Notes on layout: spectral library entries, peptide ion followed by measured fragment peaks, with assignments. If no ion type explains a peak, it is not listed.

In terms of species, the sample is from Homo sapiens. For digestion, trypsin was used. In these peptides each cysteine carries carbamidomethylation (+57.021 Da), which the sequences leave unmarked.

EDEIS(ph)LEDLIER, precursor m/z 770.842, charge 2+
356.107(45) b3-H2O; 645.355(60) y5; 648.808(50) y10^2; 721.857(55) prec-H3PO4^2; 722.353(64) prec-H3PO4^2 M+1; 762.331(82) prec-NH3^2; 767.280(100) b6; 774.403(71) y6;
887.483(29) y7; 956.505(21) y8-H3PO4; 1411.634(34) y11
Assignment confidence: 0.99

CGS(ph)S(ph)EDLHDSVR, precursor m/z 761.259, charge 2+
361.218(7) y3; 385.056(2) b3; 476.248(14) y4; 520.243(3) y9-H3PO4^2; 552.055(2) b4; 603.743(13) y10-H3PO4^2; 613.304(15) y5; 652.730(5) y10^2;
698.148(4) b6-H3PO4; 712.269(100) prec-H3PO4^2; 726.389(13) y6; 752.252(19) prec-H2O^2; 752.747(81) prec-NH3^2; 796.128(6) b6; 841.419(7) y7; 970.458(3) y8
Assignment confidence: 0.99

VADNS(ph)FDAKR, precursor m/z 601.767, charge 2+
286.138(3) b3; 353.186(3) y6-H3PO4^2; 374.249(10) y3; 410.209(9) y7-H3PO4^2; 459.197(5) y7^2; 467.722(19) y8-H3PO4^2; 489.277(8) y4; 503.241(22) y9-H3PO4^2;
516.712(29) y8^2; 552.228(29) y9^2; 552.775(100) prec-H3PO4^2; 592.760(7) prec-H2O^2; 593.254(14) prec-NH3^2; 636.349(13) y5; 705.366(6) y6-H3PO4; 803.348(3) y6;
819.413(12) y7-H3PO4; 917.392(7) y7; 934.441(18) y8-H3PO4; 1005.474(8) y9-H3PO4; 1015.375(3) y8-NH3; 1032.421(11) y8; 1103.459(3) y9
Assignment confidence: 0.99